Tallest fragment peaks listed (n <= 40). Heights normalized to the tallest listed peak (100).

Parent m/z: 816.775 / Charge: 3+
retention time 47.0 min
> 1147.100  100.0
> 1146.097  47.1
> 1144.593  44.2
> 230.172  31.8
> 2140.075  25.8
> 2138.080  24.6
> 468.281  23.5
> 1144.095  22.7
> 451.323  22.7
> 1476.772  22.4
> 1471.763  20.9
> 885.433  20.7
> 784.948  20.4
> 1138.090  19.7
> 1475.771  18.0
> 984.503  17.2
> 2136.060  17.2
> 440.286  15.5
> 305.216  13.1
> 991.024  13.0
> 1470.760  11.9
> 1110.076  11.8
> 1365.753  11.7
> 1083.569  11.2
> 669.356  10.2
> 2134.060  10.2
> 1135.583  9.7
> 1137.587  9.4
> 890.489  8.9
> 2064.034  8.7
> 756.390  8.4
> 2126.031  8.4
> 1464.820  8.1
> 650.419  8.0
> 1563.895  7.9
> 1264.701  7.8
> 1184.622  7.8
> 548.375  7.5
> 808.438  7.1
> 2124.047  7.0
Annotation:
305.216 tag ion
440.286 a1
451.323 y1
468.281 b1
650.419 y3
669.356 b3
756.390 b4
885.433 b5
890.489 y14++
984.503 b6
991.024 y16++
1083.569 b7
1184.622 b8
1264.701 y9
1365.753 y10
1464.820 y11
1563.895 y12
Interpretation: [+304.2071]-YSNSEVVTGSGRQEAQK[+304.2071] (prob. 0.99)
Theoretical neutral mass: 2447.2902 Da
Bond coverage: 9 of 16
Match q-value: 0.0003
Protein: Cytoplasmic FMR1-interacting protein 1 (Cyfip1, Q7TMB8)
Residues the ladder does not order: S2-N3, G9-E14, A15-Q16

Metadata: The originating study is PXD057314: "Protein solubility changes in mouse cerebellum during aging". The analysed material came from Mus musculus. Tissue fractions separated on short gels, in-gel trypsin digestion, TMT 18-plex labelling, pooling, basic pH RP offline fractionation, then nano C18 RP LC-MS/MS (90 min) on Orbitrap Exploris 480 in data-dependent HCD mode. Conditions of this sample: run type: fraction series; material: cerebellum; fraction: 64. Enzymatic digestion was performed using trypsin. Acquisition: HCD on Orbitrap Exploris 480.